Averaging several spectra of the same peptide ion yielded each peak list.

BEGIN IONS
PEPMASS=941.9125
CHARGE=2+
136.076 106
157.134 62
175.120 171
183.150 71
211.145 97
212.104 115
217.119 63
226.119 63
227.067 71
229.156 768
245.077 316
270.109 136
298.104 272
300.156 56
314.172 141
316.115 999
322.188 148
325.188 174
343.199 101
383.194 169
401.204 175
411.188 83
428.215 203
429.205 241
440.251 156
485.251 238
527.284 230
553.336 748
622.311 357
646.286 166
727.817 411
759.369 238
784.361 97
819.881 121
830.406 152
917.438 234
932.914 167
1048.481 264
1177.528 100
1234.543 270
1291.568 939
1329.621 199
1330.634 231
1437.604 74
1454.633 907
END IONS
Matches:
#1 EDAIYGGEMSAHHYFR | 99%
Monoisotopic mass: 1881.8104 Da; Matched intensity: 63%; Cleavages seen: 14 of 15; Source protein: Phosphomannomutase (manB, P24175); Protein positions: 321-336; Taxon: Escherichia coli
Interpreted peaks:
136.076,imm(Y)
175.120,y1
227.067,b2-H2O
245.077,b2
298.104,b3-H2O
300.156,internal DAI
316.115,b3
322.188,y2
411.188,b4-H2O
485.251,y3
622.311,y4
646.286,y11++
727.817,y12++
759.369,y5
784.361,y13++
819.881,y14++
830.406,y6
917.438,y7
932.914,precursor-H2O++
1048.481,y8
1177.528,y9
1234.543,y10
1291.568,y11
1437.604,y12-NH3
1454.633,y12

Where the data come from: Source species: Escherichia coli. Frag. method: HCD.